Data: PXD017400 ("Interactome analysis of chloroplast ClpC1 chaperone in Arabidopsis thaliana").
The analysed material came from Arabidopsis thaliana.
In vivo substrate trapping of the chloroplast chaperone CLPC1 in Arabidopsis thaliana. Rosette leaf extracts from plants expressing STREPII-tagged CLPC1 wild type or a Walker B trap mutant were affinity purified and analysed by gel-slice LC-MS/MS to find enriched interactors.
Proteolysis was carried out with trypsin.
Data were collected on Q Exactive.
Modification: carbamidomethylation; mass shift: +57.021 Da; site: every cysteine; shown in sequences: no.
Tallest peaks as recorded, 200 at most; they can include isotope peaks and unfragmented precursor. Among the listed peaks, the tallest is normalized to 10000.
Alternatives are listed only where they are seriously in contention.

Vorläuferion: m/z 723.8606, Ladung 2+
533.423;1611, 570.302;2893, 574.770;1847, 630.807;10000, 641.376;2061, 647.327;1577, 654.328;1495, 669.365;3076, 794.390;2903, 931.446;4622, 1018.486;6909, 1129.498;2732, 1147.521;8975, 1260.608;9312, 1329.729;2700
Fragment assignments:
m/z 647.33: y5
m/z 794.39: y6 +F
m/z 931.45: y7 +H
m/z 1018.49: y8 +S
m/z 1147.52: y9 +E
m/z 1260.61: y10 +L
m/z 630.81: y10^2
Candidate: SVLESHFEELEK - 99%
Elemental formula: C64H99N15O23
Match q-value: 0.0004
Order not fixed by the main ion series: S1-V2, E8-K12